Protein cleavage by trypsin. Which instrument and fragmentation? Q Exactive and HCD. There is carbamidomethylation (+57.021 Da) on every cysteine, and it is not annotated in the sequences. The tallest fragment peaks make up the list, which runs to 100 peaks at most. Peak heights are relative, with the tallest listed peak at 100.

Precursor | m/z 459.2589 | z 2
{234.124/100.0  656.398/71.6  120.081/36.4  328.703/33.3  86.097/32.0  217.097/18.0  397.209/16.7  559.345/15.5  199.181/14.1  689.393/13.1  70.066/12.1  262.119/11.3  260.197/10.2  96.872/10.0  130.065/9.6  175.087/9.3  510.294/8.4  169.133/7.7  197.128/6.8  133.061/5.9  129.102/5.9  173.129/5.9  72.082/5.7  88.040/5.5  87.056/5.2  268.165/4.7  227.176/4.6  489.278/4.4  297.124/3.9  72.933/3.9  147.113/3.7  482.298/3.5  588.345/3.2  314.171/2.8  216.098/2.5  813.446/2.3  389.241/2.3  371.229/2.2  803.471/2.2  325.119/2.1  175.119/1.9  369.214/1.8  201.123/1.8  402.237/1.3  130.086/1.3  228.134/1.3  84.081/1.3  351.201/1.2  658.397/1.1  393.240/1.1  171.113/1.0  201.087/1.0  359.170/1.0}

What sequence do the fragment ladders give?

The precursor ion (m/z 459.2589, charge 2+) has a neutral mass of 916.503 Da.

y series | from C-terminus | start H2O + H+ (19.018):
y1 147.113: +128.095 = K
y2 260.197: +113.084 = L/I
y3 389.241: +129.044 = E
y5 559.345: +170.104 = a gap, perhaps A + V, or G + L/I
y6 656.398: +97.053 = P
y7 803.471: +147.073 = F
Step from the last y ion to MH+: 114.04 = N

b ladder (N-terminus first), start = proton (1.007):
b2 262.119: +261.112 = a gap, perhaps F + N
b3 359.170: +97.051 = P

Reading, N- to C-terminus: NFP[170.104]ELK (unresolved stretches are given as masses). Each L may be isoleucine.

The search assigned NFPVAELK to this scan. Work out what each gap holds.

VA weighs 170.106, for the gap of 170.104.
Calculated mass 916.502 Da; observed 916.503 Da.

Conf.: secure
Annotation:
P immonium: 70.066
V immonium: 72.082
K-NH3 immonium: 84.081
L/I immonium: 86.097
a1+: 87.056
F immonium: 120.081
y1-H2O+: 129.102
y1-NH3+: 130.086
y1+: 147.113
int(PV-CO): 169.133
int(VA): 171.113
int(PV): 197.128
int(AE): 201.087
a2+: 234.124
y2+: 260.197
b2+: 262.119
int(PVA): 268.165
int(AEL): 314.171
y6++: 328.703
b3+: 359.170
y3-H2O+: 371.229
y3+: 389.241
int(PVAE): 397.209
y7++: 402.237
int(PVAEL): 510.294
y5+: 559.345
y6+: 656.398
y7+: 803.471